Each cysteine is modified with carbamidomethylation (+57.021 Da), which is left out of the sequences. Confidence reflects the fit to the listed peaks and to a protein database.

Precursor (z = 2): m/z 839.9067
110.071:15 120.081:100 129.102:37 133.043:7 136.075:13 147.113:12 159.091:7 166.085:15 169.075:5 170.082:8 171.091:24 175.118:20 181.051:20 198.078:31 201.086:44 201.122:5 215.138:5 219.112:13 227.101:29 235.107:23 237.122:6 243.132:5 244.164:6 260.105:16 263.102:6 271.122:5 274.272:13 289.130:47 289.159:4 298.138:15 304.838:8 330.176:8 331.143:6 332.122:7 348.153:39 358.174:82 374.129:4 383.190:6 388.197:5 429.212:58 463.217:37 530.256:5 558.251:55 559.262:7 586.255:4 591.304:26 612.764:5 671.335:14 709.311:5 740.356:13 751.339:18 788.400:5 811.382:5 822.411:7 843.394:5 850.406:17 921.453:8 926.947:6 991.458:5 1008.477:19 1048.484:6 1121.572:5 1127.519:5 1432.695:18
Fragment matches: 120.081 -> imm. F; 358.174 -> b3+; 429.212 -> b4+; 558.251 -> b5+; 289.130 -> CK internal; 201.086 -> AE internal; 348.153 -> y3-H2O+; 463.217 -> y4+; 227.101 -> PE internal; 591.304 -> y5+; 1008.477 -> y9+; 751.339 -> y6+; 850.406 -> y7+; 260.105 -> VC internal; 166.085 -> y1+; 298.138 -> PEA internal; 671.335 -> b6+; 219.112 -> y2-H2O+; 740.356 -> b7-H2O+; 921.453 -> y8+; 330.176 -> a3+; 133.043 -> imm. C(cam); 331.143 -> AVC internal; 237.122 -> y2+; 243.132 -> EL internal; 201.122 -> LS internal; 530.256 -> a5+; 1121.572 -> y10+; 991.458 -> y9-NH3+; 388.197 -> VCK internal; 215.138 -> EL-CO internal; 811.382 -> b8-H2O+
Best candidate: [Gln->pyro-Glu]-QVFAELSAVCKPEAF, 90%
Chemical formula: C77H115N17O23S | Calculated mass: 1677.8072 Da | Precursor error: -5.0 ppm | From protein: Peroxisomal bifunctional enzyme (EHHADH, Q08426) | Residues whose order the peaks leave open: Q1-F3, P12-E13

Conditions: The sample originates from Homo sapiens. The sample: material: liver tissue; method: LC-MS/MS, Q Exactive HF. Frag. method: HCD.